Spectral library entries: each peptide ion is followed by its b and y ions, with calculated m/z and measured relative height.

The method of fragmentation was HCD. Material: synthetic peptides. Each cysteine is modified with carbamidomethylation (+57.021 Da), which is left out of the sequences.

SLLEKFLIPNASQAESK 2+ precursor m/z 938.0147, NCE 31
(147.113 2) = y1
(201.123 9) = b2
(234.145 5) = y2
(314.207 11) = b3
(434.225 4) = y4
(443.250 10) = b4
(562.283 3) = y5
(571.345 4) = b5
(649.315 5) = y6
(716.893 7) = y13^2+
(718.413 15) = b6
(720.352 3) = y7
(781.415 4) = y14^2+
(831.497 22) = b7
(834.395 3) = y8
(837.957 4) = y15^2+
(931.448 100) = y9
(944.582 25) = b8
(1044.532 24) = y10
(1157.616 17) = y11
(1304.684 22) = y12
(1432.779 5) = y13

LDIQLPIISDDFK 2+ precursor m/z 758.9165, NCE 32
(147.113 2) = y1
(229.118 17) = b2
(294.181 7) = y2
(342.202 14) = b3
(409.208 5) = y3
(467.748 3) = y8^2+
(470.261 25) = b4
(524.235 4) = y4
(583.345 8) = b5
(611.267 17) = y5
(724.351 14) = y6
(837.435 3) = y7
(934.488 100) = y8
(1047.572 23) = y9
(1175.631 6) = y10
(1288.715 2) = y11
(1403.742 1) = y12

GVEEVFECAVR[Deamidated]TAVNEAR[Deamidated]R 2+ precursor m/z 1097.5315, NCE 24
(175.119 24) = y1
(332.204 6) = y2
(403.241 27) = y3
(415.182 19) = b4
(514.251 32) = b5
(532.284 26) = y4
(646.327 79) = y5
(661.319 22) = b6
(702.854 9) = y12^2+
(745.395 34) = y6
(790.362 31) = b7
(816.432 54) = y7
(840.910 7) = y14^2+
(917.480 100) = y8
(950.392 7) = b8
(954.965 21) = y16^2+
(1021.430 40) = b9
(1074.565 72) = y9
(1120.498 84) = b10
(1173.633 30) = y10
(1244.671 20) = y11
(1378.631 10) = b12
(1404.701 26) = y12
(1533.744 10) = y13
(1548.736 11) = b14

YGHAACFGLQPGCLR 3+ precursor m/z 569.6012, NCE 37
(175.119 9) = y1
(288.203 4) = y2
(301.658 13) = y5^2+
(330.632 1) = b6^2+
(358.151 8) = b3
(429.188 6) = b4
(448.234 3) = y3
(500.225 7) = b5
(505.255 18) = y4
(602.308 100) = y5
(660.256 7) = b6
(730.366 10) = y6
(807.324 3) = b7
(864.346 22) = b8
(900.472 2) = y8
(977.430 4) = b9

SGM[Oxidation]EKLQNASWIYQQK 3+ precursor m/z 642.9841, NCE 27
(145.061 5) = b2
(147.113 9) = y1
(275.121 1) = b5^2+
(275.171 14) = y2
(283.650 1) = y4^2+
(292.096 7) = b3
(340.192 5) = y5^2+
(395.692 6) = b7^2+
(403.230 14) = y3
(421.139 9) = b4
(433.232 10) = y6^2+
(452.713 22) = b8^2+
(476.748 4) = y7^2+
(488.232 25) = b9^2+
(531.748 10) = b10^2+
(549.234 5) = b5
(566.293 100) = y4
(624.788 3) = b11^2+
(662.318 8) = b6
(679.377 77) = y5
(753.907 2) = y12^2+
(790.376 16) = b7
(818.428 6) = y13^2+
(865.457 49) = y6
(891.946 4) = y14^2+
(904.419 10) = b8
(920.457 1) = y15^2+
(952.489 54) = y7
(975.456 8) = b9
(1023.526 8) = y8
(1062.488 14) = b10
(1137.569 5) = y9
(1248.568 4) = b11

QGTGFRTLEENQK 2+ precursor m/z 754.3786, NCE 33
(147.113 93) = y1
(186.087 33) = b2
(275.171 52) = y2
(287.135 10) = b3
(389.214 64) = y3
(495.754 5) = b9^2+
(518.257 41) = y4
(560.275 12) = b10^2+
(611.315 10) = y10^2+
(617.297 36) = b11^2+
(647.299 33) = y5
(661.839 12) = y11^2+
(681.326 29) = b12^2+
(690.349 29) = y12^2+
(748.374 10) = b7
(760.384 14) = y6
(861.458 45) = b8
(990.500 90) = b9
(1017.532 5) = y8
(1119.543 100) = b10
(1164.601 5) = y9
(1221.622 14) = y10
(1233.586 97) = b11
(1322.670 12) = y11
(1361.644 36) = b12
(1379.691 21) = y12

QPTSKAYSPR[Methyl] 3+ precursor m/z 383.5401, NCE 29
(143.597 5) = y2^2+
(187.113 3) = y3^2+
(189.135 26) = y1
(268.645 4) = y4^2+
(286.187 56) = y2
(368.211 18) = y6^2+
(373.219 92) = y3
(411.727 15) = y7^2+
(462.251 22) = y8^2+
(510.777 4) = y9^2+
(536.283 100) = y4
(607.320 86) = y5
(735.415 8) = y6
(822.447 3) = y7
(923.495 2) = y8

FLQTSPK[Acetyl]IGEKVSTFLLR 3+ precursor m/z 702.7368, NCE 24
(261.160 18) = b2
(389.218 10) = b3
(490.266 4) = b4
(575.335 6) = y10^2+
(577.298 2) = b5
(631.877 3) = y11^2+
(716.930 2) = y12^2+
(736.435 4) = y6
(765.456 48) = y13^2+
(808.972 40) = y14^2+
(835.504 2) = y7
(859.496 98) = y15^2+
(923.525 100) = y16^2+
(980.067 5) = y17^2+
(1149.663 3) = y10

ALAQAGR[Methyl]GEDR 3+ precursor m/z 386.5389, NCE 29
(175.119 18) = y1
(185.128 12) = b2
(290.146 4) = y2
(352.178 3) = y6^2+
(387.696 12) = y7^2+
(451.726 17) = y8^2+
(476.210 3) = y4
(487.244 100) = y9^2+
(543.786 8) = y10^2+

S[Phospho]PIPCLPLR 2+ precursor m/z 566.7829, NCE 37
(175.119 5) = y1
(265.058 2) = b2
(378.142 13) = b3
(378.215 12) = y6^2+
(385.256 7) = y3
(498.340 6) = y4
(658.370 9) = y5
(755.423 100) = y6
(868.507 4) = y7

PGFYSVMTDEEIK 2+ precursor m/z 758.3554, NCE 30
(147.113 29) = y1
(155.081 93) = b2
(260.197 27) = y2
(302.150 91) = b3
(389.239 4) = y3
(465.213 23) = b4
(518.282 22) = y4
(552.245 13) = b5
(633.309 29) = y5
(651.314 9) = b6
(734.357 38) = y6
(865.397 74) = y7
(964.466 49) = y8
(1051.498 100) = y9
(1127.471 4) = b10
(1214.561 54) = y10
(1256.514 5) = b11
(1361.629 19) = y11
(1418.651 36) = y12

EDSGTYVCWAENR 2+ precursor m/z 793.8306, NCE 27
(175.119 4) = y1
(245.077 4) = b2
(289.162 12) = y2
(418.204 17) = y3
(489.242 26) = y4
(653.241 4) = b6
(675.321 28) = y5
(752.310 9) = b7
(835.352 100) = y6
(934.420 60) = y7
(1097.483 43) = y8
(1198.531 5) = y9
(1255.552 6) = y10
(1342.584 4) = y11

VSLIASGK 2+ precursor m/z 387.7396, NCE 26
(187.108 26) = b2
(204.134 9) = y2
(291.166 26) = y3
(294.689 3) = y6^2+
(300.192 3) = b3
(362.203 47) = y4
(475.287 46) = y5
(588.372 65) = y6
(675.404 100) = y7